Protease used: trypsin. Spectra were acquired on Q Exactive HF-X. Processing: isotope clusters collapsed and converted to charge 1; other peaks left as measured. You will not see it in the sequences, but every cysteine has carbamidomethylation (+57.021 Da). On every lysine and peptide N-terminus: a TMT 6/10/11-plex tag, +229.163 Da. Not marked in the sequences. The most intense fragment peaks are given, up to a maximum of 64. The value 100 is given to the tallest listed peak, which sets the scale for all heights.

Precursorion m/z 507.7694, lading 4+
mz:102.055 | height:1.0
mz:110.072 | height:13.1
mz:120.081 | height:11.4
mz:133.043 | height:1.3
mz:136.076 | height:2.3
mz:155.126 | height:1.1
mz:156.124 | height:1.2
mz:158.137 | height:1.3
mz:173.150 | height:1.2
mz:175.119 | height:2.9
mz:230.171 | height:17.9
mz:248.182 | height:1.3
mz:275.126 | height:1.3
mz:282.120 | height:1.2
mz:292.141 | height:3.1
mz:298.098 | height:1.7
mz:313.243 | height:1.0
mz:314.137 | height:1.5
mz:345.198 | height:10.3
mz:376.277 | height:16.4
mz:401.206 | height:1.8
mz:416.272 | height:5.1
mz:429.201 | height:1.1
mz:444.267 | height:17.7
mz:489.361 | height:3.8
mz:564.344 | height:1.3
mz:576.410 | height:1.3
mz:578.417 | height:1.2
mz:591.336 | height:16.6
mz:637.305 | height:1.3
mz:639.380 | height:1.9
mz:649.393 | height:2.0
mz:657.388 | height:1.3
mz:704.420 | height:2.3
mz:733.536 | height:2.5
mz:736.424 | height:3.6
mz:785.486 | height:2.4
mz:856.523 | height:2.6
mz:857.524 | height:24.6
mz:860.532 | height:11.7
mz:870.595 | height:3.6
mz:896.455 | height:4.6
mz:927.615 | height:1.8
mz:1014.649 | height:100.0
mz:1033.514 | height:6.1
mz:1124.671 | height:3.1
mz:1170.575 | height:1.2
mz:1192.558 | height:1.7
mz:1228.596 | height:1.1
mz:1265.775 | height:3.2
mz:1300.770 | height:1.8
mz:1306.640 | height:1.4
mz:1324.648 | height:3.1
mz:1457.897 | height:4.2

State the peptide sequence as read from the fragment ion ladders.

Precursor: m/z 507.7694; charge: 4+; neutral mass: 2027.048 Da.

The y series is read from the C-terminus and starts from water plus a proton (19.018):
y1 376.277: +357.259 = K(+229.16)
y2 489.361: +113.084 = L/I
y3 649.393: +160.032 = C(+57.02)
y4 736.424: +87.031 = S
y5 896.455: +160.031 = C(+57.02)
y6 1033.514: +137.059 = H
y7 1170.575: +137.061 = H
y9 1324.648: +154.073 = a gap, perhaps G + P
Going from the last y ion to the whole peptide (MH+): 703.41 = a gap of unknown composition

b series read N-terminus first; origin at a proton (1.007):
b1 345.198: +344.191 = D with the terminal +229.16
b2 444.267: +99.069 = V
b3 591.336: +147.069 = F
b4 704.420: +113.084 = L/I

The steps fix DVFL[154.073]HHCSCLK, where a mass stands for residues that they leave open. L stands for leucine or isoleucine, which have the same mass.

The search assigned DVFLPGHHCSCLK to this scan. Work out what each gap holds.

154.073: PG, 154.074 by calculation
Peptide mass: 2027.049 Da (calculated).

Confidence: 0.99
Peak identities: 110.072 [immonium H] | 120.081 [immonium F] | 133.043 [immonium C(cam)] | 230.171 [cleaved tag] | 292.141 [int(PGH)] | 345.198 [b1] | 376.277 [y1] | 416.272 [a2] | 429.201 [int(PGHH)] | 444.267 [b2] | 489.361 [y2] | 591.336 [b3] | 649.393 [y3] | 704.420 [b4] | 736.424 [y4] | 896.455 [y5] | 1033.514 [y6] | 1170.575 [y7] | 1306.640 [y9-H2O] | 1324.648 [y9]